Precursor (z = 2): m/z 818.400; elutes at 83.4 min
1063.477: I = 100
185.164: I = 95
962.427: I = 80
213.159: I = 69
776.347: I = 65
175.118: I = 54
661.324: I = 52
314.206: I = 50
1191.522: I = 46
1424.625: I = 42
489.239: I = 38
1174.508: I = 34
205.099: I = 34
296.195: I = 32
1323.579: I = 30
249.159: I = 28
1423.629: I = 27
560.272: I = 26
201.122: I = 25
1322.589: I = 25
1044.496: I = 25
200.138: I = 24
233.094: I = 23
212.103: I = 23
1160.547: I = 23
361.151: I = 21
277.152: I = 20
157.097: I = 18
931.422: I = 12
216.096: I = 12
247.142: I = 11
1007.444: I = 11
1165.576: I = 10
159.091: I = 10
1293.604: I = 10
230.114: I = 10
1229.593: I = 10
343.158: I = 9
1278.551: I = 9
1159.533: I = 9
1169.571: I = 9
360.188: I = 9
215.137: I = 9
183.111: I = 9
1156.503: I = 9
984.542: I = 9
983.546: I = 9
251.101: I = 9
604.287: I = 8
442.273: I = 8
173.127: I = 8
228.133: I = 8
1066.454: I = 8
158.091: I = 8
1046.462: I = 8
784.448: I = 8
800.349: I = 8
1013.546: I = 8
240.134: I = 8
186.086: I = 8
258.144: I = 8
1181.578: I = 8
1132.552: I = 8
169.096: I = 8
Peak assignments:
175.12 → y1
489.24 → y4
560.27 → y5
661.32 → y6
776.35 → y7
962.43 → y8
1063.48 → y9
1191.52 → y10
1423.63 → y12
213.16 → b2
314.21 → b3
158.09 → y1-NH3
1174.51 → y10-NH3
296.20 → b3-H2O
185.16 → a2
173.13 → internal VT-CO
183.11 → internal VT-H2O
186.09 → internal GQ
201.12 → internal VT
205.10 → internal TM-CO
212.10 → internal QT-H2O
230.11 → internal QT
233.09 → internal TM
361.15 → internal TMQ
159.09 → imm(W)
1424.63 → y12+i
Match: LVTMQTWDTAGQER, highly likely, 90%
Formula: C69H110N20O24S; Calculated mass: 1634.7723 Da; Bonds covered: 10 of 13; Order taken from the database: L1-V2, G11-E13

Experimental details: The digestion used trypsin. The fragmentation method was HCD, and the measurements were made on Q Exactive.